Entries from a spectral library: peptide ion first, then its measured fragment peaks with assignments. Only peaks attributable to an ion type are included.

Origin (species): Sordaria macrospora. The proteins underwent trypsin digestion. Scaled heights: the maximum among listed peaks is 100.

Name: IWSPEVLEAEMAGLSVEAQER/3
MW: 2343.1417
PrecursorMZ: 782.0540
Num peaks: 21
175.119 14 y1
201.086 6 int. EA
201.122 4 int. LS
227.102 3 int. PE
272.175 9 a2
300.170 11 b2
304.162 5 y2
314.136 3 int. SPE
326.172 7 int. PEV
432.218 7 y3
503.255 27 y4
568.299 5 int. PEVLE
632.299 47 y5
712.362 16 b6
731.365 37 y6
818.398 100 y7
931.476 19 y8
988.502 88 y9
1059.531 44 y10
1154.565 10 b10
1190.570 6 y11
Confidence: 99%

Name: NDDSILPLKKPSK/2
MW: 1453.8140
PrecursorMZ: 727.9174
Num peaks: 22
129.102 62 y1-H2O
147.112 8 y1
211.144 10 int. LP
230.077 19 b2
257.197 8 int. KK
331.196 28 y3
339.238 17 int. PLK
345.104 11 b3
414.125 28 b4-H2O
432.135 27 b4
459.292 14 y4
467.331 19 int. PLKK
527.206 20 b5-H2O
545.215 14 b5
587.383 5 y5
719.406 9 parent-NH3^2+
779.507 8 y7-H2O
797.523 100 y7
910.601 40 y8
1023.682 11 y9
1110.708 10 y10
1124.615 11 b10
Confidence: 99%

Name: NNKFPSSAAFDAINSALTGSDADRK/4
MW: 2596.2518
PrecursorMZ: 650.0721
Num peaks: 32
202.082 17 int. NS
212.066 6 b2-NH3
263.103 23 int. FD
273.119 11 int. NSA
303.214 30 y2
334.138 44 int. AFD
405.177 6 int. AAFD
414.198 6 int. DAIN
487.231 7 b4-NH3
489.277 20 y4
504.257 28 b4
604.298 6 y5
609.295 6 y12-NH3^2+
617.801 12 y12^2+
691.334 9 y6
748.358 88 y7
831.393 10 y8-H2O
840.905 7 y16^2+
846.408 14 b8
849.403 100 y8
899.420 7 b9-H2O
917.441 21 b9
944.484 6 y9-H2O
962.486 69 y9
1033.531 27 y10
1120.552 47 y11
1216.568 8 y12-H2O
1234.594 49 y12
1347.668 39 y13
1418.719 33 y14
1533.745 72 y15
1751.834 17 y17
Confidence: 99%